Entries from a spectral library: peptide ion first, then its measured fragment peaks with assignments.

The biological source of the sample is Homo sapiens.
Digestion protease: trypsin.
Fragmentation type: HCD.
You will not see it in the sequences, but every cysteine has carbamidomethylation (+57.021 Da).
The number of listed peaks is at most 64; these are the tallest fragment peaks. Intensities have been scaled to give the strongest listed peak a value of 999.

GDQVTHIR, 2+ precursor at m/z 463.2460
70.066 [646]
72.082 [396] "V immonium"
74.061 [115] "T immonium"
84.045 [406] "Q-NH3 immonium"
84.082 [640]
86.097 [722] "L/I immonium"
88.040 [75] "D immonium"
97.029 [159]
101.072 [999] "Q immonium"
102.056 [219]
104.053 [87]
110.072 [408] "H immonium"
112.051 [147]
112.088 [220] "R-NH3 immonium"
115.087 [92]
115.802 [108]
120.081 [187]
127.051 [279]
128.071 [94]
129.103 [444]
130.066 [76]
130.087 [229]
136.062 [456]
136.076 [209]
145.061 [238] "a2"
147.113 [346]
152.057 [393]
158.093 [225] "y1-NH3"
164.057 [76]
173.056 [356] "b2"
175.120 [942] "y1"
183.113 [126] "int VT-H2O"
187.144 [174]
190.083 [140]
200.140 [91]
201.124 [174] "int VT"
204.135 [83]
213.137 [79]
244.094 [140] "int DQ"
245.125 [128]
260.088 [75]
263.659 [74] "y4(2+)"
283.105 [77] "b3-H2O"
288.204 [253] "y2"
289.116 [87]
301.115 [441] "b3"
302.149 [192]
337.150 [75]
368.218 [271] "y6-H2O(2+)"
368.711 [530] "y6-NH3(2+)"
398.177 [111]
398.798 [87]
415.206 [90]
425.263 [284] "y3"
427.206 [92]
428.189 [222]
434.736 [76] "y7(2+)"
440.802 [88]
445.217 [423]
446.200 [485]
454.734 [77] "parent-NH3(2+)"
480.756 [80]
526.311 [878] "y4"
625.380 [421] "y5"
Chance of being right: 0.99

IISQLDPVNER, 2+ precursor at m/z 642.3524
100.077 [36]
101.072 [96] "Q immonium"
102.056 [105] "E immonium"
105.067 [66]
110.072 [170]
112.088 [52] "R-NH3 immonium"
120.081 [153]
127.087 [39]
128.071 [36]
129.067 [34]
129.103 [181]
130.065 [110]
130.087 [79]
133.043 [67]
136.076 [184]
141.103 [38]
143.118 [144]
145.098 [36]
147.113 [152]
157.062 [29]
158.093 [35] "y1-NH3"
170.061 [34]
171.114 [36]
173.093 [36]
173.129 [60] "int IS-CO"
175.120 [242] "y1"
181.062 [48]
183.113 [49] "int IS-H2O"
187.145 [34]
197.129 [36] "int PV"
198.089 [31] "int SQ-H2O"
199.072 [55]
199.181 [624] "a2"
201.124 [371] "int IS"
204.135 [72]
215.139 [46]
216.099 [277] "int SQ"
227.176 [258] "b2"
229.119 [78] "int LD"
235.108 [48]
244.167 [62]
272.172 [208]
304.164 [33] "y2"
311.173 [35] "int PVN"
314.209 [34] "b3"
319.162 [46]
329.184 [81] "int ISQ"
402.249 [56]
418.205 [42] "y3"
436.720 [31]
442.268 [37] "b4"
444.212 [37] "int SQLD"
459.268 [39]
476.748 [32] "y8-H2O(2+)"
503.292 [34]
597.299 [37] "y5-NH3"
614.328 [999] "y5"
729.355 [239] "y6"
742.386 [30]
842.441 [180] "y7"
852.438 [31]
970.500 [48] "y8"
1040.505 [30] "y9-NH3"
1057.531 [383] "y9"
Chance of being right: 0.99